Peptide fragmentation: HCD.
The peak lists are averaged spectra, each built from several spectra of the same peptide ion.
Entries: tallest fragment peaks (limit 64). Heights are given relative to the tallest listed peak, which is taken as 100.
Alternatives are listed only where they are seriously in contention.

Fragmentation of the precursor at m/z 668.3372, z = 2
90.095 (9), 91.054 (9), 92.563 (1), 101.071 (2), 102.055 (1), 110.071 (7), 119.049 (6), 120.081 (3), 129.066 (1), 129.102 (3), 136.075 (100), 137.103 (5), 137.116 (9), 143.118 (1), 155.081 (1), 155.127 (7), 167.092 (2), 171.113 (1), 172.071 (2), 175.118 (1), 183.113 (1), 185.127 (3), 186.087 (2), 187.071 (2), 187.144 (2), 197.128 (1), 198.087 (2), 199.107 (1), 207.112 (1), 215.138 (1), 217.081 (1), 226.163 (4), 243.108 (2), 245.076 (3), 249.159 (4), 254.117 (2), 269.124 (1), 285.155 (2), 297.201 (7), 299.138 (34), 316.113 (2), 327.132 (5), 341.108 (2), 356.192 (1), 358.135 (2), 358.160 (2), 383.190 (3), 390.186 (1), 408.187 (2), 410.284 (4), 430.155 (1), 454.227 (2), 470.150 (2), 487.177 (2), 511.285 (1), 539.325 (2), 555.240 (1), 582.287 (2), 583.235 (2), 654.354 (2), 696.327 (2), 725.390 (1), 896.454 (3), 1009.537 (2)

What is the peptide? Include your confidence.
YYLGNADEIAAK[Label:13C(6)15N(2)]
Chance of being right: 99%

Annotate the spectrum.
Imm-E at 102.06, Imm-Y at 136.08, y_1-H2O at 137.12, int. LG-CO at 143.12, y_1 at 155.13, int. LG at 171.11, int. GN at 172.07, int. IA at 185.13, int. NA at 186.09, int. AD at 187.07, int. DE-CO at 217.08, y_2 at 226.16, int. GNA at 243.11, int. DE at 245.08, int. LGN at 285.16, y_3 at 297.20, a_2 at 299.14, int. ADE at 316.11, b_2 at 327.13, int. LGNA at 356.19, int. GNAD at 358.14, int. DEI at 358.16, y_4 at 410.28, int. NADE at 430.16, y_5 at 539.33, y_6 at 654.35, y_7 at 725.39, y_9 at 896.45, y_10 at 1009.54